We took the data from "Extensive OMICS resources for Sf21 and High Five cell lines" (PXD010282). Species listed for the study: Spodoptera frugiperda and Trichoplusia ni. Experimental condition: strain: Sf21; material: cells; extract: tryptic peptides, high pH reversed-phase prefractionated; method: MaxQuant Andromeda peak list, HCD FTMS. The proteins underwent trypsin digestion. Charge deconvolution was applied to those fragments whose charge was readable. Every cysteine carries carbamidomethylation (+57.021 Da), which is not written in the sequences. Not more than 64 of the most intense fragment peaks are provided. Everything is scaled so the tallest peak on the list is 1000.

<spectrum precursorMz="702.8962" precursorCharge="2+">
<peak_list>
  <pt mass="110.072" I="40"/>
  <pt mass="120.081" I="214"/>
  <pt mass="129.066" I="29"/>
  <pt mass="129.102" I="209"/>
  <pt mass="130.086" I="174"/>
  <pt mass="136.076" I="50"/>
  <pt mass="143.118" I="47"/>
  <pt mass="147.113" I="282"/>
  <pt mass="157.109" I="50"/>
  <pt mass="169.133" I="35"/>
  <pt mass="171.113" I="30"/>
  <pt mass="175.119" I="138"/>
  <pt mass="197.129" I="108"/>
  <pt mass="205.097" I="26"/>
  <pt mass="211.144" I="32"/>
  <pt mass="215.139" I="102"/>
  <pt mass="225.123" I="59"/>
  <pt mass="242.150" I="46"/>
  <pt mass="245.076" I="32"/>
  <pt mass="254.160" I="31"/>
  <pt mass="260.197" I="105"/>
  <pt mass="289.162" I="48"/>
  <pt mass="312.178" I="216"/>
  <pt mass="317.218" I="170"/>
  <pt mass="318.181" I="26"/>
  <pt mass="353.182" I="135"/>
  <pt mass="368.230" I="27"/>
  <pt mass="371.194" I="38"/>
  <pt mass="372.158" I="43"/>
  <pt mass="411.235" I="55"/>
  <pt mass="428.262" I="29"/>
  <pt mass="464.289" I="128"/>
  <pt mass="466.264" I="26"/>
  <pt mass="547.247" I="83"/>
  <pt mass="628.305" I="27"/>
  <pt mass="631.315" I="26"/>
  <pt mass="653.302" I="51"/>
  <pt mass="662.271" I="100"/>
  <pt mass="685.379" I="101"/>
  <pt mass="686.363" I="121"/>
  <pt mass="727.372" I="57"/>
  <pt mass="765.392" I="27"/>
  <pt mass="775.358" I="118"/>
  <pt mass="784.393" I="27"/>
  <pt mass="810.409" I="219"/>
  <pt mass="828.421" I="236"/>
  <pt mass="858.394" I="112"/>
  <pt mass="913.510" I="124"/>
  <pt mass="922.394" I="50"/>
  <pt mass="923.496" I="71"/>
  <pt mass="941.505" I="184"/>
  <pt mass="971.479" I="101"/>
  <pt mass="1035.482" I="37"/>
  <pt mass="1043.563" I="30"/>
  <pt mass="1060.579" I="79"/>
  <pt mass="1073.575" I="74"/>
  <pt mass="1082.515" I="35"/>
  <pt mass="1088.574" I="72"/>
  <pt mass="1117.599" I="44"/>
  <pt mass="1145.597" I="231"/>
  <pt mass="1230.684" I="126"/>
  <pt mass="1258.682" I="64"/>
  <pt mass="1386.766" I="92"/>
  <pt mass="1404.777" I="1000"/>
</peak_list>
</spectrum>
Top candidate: RPESGTVTIFGLK - 0.99
Modified residues: none
Molecular formula: C63H105N17O19
Precursor error: +0.4 ppm
Backbone bonds with an ion: 8 of 12
Fragment ions:
147.113,y1+
260.197,y2+
317.218,y3+
464.289,y4+
254.160,b2+
628.305,b6+
727.372,b7+
828.421,b8+
941.505,b9+
1088.574,b10+
1145.597,b11+
1258.682,b12+
129.102,y1-H2O+
130.086,y1-NH3+
1230.684,y12-H2O+
810.409,b8-H2O+
923.496,b9-H2O+
913.510,a9+
1060.579,a10+
1117.599,a11+
1404.777,parent+
318.181,int(IFG)
120.081,imm F